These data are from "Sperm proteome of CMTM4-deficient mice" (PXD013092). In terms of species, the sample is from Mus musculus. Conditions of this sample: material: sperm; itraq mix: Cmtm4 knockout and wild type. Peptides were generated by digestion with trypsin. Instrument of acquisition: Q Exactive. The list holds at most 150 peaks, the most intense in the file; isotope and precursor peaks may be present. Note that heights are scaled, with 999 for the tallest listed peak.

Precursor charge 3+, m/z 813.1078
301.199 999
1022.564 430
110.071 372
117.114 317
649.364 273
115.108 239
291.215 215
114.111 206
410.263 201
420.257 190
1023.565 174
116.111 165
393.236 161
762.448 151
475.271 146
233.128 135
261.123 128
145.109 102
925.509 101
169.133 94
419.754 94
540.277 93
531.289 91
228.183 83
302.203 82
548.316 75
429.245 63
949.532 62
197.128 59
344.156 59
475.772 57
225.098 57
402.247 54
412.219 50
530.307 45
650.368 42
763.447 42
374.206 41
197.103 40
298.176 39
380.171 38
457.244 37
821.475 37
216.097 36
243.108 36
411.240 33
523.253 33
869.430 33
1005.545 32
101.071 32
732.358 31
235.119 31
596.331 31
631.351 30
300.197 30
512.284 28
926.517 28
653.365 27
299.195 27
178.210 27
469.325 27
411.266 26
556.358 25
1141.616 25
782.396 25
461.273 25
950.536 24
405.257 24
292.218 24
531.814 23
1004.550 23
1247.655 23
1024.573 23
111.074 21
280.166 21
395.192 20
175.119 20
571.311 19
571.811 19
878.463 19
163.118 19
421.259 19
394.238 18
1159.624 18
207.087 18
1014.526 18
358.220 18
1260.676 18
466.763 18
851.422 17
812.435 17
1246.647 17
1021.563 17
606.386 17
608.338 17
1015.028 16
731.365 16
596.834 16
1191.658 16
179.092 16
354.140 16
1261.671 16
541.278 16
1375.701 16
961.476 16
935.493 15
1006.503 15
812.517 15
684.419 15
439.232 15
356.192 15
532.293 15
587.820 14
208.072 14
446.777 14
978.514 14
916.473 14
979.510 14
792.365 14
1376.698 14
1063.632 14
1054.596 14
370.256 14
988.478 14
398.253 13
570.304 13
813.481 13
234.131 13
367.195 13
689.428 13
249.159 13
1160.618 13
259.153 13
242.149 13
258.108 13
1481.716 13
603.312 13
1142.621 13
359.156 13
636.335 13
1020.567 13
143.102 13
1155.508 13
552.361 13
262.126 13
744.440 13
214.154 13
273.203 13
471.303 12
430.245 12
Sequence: HK[iTRAQ4plex]PVTNQIESHPYLTQEK[iTRAQ4plex]
Certainty: confident
Modifications: an iTRAQ 4-plex tag on K2 and an iTRAQ 4-plex tag on K18; Molecular formula: C103[13C]6H173N29[15N]2O32; Theoretical neutral mass: 2436.3005 Da; Intensity explained: 73%; Backbone bonds with an ion: 14 of 17; Protein match: Aldo-keto reductase family 1 member B7 (Akr1b7, P21300); Position in protein: 178-195; Precursor neutral mass: 2436.302 Da
Peaks accounted for: 291.215 (y_1), 420.257 (y_2), 548.316 (y_3), 649.364 (y_4), 762.448 (y_5), 925.509 (y_6), 1022.564 (y_7), 1159.624 (y_8), 1246.647 (y_9), 1375.701 (y_10), 916.473 (y_14++), 1014.526 (y_16++), 410.263 (b_2), 606.386 (b_4), 821.475 (b_6), 411.240 (b_6++), 949.532 (b_7), 475.271 (b_7++), 531.814 (b_8++), 1191.658 (b_9), 596.331 (b_9++), 273.203 (y_1-H2O), 402.247 (y_2-H2O), 530.307 (y_3-H2O), 531.289 (y_3-NH3), 631.351 (y_4-H2O), 744.440 (y_5-H2O), 1004.550 (y_7-H2O), 1005.545 (y_7-NH3), 1141.616 (y_8-H2O), 571.311 (y_8-H2O++), 393.236 (b_2-NH3), 689.428 (b_5-H2O), 466.763 (b_7-NH3++), 587.820 (b_9-NH3++), 1260.676 (b_10-H2O), 169.133 (internal PV-CO), 197.103 (internal SH-CO), 197.128 (internal PV), 207.087 (internal SH-H2O), 214.154 (internal QI-CO), 216.097 (internal TN), 225.098 (internal SH), 233.128 (internal PY-CO), 235.119 (internal HP), 242.149 (internal QI), 243.108 (internal NQ), 258.108 (internal QE), 261.123 (internal PY), 280.166 (internal PVT-H2O), 298.176 (internal PVT), 344.156 (internal TNQ), 354.140 (internal ESH), 356.192 (internal NQI), 359.156 (internal TQE), 370.256 (internal K[iTRAQ4plex]P), 374.206 (internal PYL), 412.219 (internal PVTN), 457.244 (internal TNQI), 469.325 (internal K[iTRAQ4plex]PV), 540.277 (internal PVTNQ), 603.312 (internal PYLTQ), 653.365 (internal PVTNQI), 732.358 (internal PYLTQE), 101.071 (Q immonium), 110.071 (H immonium), 145.109 (cleaved tag), 114.111 (tag reporter), 115.108 (tag reporter), 116.111 (tag reporter), 117.114 (tag reporter), 111.074 (H immonium isotope), 234.131 (internal PY-CO isotope), 262.126 (internal PY isotope), 292.218 (y_1 isotope), 394.238 (b_2-NH3 isotope), 411.266 (b_2 isotope), 421.259 (y_2 isotope), 475.772 (b_7++ isotope), 532.293 (y_3-NH3 isotope), 541.278 (internal PVTNQ isotope), 571.811 (y_8-H2O++ isotope), 596.834 (b_9++ isotope), 650.368 (y_4 isotope), 763.447 (y_5 isotope), 926.517 (y_6 isotope), 950.536 (b_7 isotope), 1015.028 (y_16++ isotope), 1023.565 (y_7 isotope), 1024.573 (y_7 2nd isotope), 1142.621 (y_8-H2O isotope), 1160.618 (y_8 isotope), 1247.655 (y_9 isotope), 1261.671 (b_10-H2O isotope), 1376.698 (y_10 isotope)